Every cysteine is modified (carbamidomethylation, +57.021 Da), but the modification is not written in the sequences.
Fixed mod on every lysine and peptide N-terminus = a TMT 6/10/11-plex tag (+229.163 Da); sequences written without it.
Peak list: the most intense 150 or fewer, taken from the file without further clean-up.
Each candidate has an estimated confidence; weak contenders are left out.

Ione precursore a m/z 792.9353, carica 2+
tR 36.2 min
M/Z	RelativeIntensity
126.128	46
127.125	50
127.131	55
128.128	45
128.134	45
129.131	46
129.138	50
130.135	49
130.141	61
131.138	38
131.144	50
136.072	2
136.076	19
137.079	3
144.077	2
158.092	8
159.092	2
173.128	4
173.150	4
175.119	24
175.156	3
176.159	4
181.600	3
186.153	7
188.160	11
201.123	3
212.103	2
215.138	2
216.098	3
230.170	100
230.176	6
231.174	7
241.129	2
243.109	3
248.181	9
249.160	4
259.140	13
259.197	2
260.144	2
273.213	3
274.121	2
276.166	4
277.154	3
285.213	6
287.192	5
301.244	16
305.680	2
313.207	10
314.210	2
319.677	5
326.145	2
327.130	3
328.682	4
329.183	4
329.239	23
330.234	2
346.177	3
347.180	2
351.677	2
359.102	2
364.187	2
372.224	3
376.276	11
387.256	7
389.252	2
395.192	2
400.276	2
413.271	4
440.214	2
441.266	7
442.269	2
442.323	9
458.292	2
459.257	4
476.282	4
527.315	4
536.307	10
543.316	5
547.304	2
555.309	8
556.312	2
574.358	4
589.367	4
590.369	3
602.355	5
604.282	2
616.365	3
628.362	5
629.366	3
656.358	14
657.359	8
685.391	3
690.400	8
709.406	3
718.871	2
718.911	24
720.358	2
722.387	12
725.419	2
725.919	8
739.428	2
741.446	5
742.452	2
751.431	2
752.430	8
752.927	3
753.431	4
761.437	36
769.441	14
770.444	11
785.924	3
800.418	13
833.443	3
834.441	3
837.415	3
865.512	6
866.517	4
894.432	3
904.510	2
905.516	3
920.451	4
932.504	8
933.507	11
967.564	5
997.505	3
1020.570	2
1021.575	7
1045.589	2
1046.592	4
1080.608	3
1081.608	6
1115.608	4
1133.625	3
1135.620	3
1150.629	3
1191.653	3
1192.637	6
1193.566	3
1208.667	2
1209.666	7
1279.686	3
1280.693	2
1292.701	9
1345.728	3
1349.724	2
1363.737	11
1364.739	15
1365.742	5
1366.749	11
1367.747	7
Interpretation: M(ox)QNTLYLSLTR, probability 99%
Mods: oxidation on M1; Elemental formula: C66[13C]4H118N17[15N]O21S; Monoisotopic mass: 1583.8544 Da; Mass error: +1.0 ppm; Backbone bonds with an ion: 9 of 10; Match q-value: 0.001; Neutral mass: 1583.856 Da; Residues whose order the peaks leave open: N3-T4
Annotated peaks: 126.128 (tag reporter), 127.125 (tag reporter), 127.131 (tag reporter), 128.128 (tag reporter), 128.134 (tag reporter), 129.131 (tag reporter), 129.138 (tag reporter), 130.135 (tag reporter), 130.141 (tag reporter), 131.138 (tag reporter), 131.144 (tag reporter), 136.076 (immonium Y), 137.079 (immonium Y+i), 158.092 (y1-NH3), 175.119 (y1), 230.170 (tag ion), 231.174 (tag ion+i), 259.140 (y2-NH3), 260.144 (y2-NH3+i), 276.166 (y2), 372.224 (y3-NH3), 389.252 (y3), 441.266 (b2-CH4SO), 442.269 (b2-CH4SO+i), 459.257 (y4-NH3), 476.282 (y4), 555.309 (b3-CH4SO), 556.312 (b3-CH4SO+i), 589.367 (y5), 590.369 (y5+i), 656.358 (b4-CH4SO), 657.359 (b4-CH4SO+i), 720.358 (b4), 752.430 (y6), 753.431 (y6+i), 769.441 (b5-CH4SO), 770.444 (b5-CH4SO+i), 833.443 (b5), 834.441 (b5+i), 865.512 (y7), 866.517 (y7+i), 932.504 (b6-CH4SO), 1045.589 (b7-CH4SO), 1080.608 (y9), 1208.667 (y10)

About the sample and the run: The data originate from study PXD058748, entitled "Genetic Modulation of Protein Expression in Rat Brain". The sample was prepared from Rattus norvegicus. Experimental condition: material: whole brain. Cleaved with trypsin. Instrument used: Orbitrap Fusion. Fragmentation used: HCD.